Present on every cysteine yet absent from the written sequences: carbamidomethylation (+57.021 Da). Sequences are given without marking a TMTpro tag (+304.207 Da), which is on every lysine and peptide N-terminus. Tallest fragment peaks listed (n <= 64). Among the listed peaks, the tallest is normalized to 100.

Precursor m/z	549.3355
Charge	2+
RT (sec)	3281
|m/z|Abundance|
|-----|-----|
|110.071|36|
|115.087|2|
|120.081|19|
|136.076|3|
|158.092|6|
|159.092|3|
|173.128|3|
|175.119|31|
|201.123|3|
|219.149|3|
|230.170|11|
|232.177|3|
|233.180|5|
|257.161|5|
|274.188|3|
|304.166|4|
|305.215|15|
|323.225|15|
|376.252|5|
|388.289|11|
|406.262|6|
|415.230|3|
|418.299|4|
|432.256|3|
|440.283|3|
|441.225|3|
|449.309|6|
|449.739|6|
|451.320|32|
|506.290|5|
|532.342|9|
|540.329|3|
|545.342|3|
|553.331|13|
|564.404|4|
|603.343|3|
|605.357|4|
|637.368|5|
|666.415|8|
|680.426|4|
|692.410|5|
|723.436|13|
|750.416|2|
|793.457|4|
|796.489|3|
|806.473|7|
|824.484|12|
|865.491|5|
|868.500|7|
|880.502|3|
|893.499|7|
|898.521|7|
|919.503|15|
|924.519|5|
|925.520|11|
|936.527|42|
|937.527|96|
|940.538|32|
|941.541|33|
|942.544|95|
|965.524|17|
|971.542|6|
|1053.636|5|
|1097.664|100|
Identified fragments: 175.119 y(1) +R; 274.188 y(2) +V; 432.256 y(4) +GT; 545.342 y(5) +I; 692.410 y(6) +F; 406.262 b(1) +T; 553.331 b(2) +F; 666.415 b(3) +I; 723.436 b(4) +G; 824.484 b(5) +T; 158.092 y(1)-17; 257.161 y(2)-17; 415.230 y(4)-17; 806.473 b(5)-18; 796.489 a(5); 540.329 parent-18^2; 1097.664 parent; 120.081 imm F; 305.215 tag ion
Best candidate: TFIGTVR [99%]
Monoisotopic mass: 1096.6565 Da | Source protein: RCG27287, isoform CRA_a (Slc12a6, A6HP46) | Protein positions: 875-881 | Order taken from the database: none

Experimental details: The sample analysed here came from Rattus norvegicus. Digestion enzyme: trypsin. Data were collected on Q Exactive HF.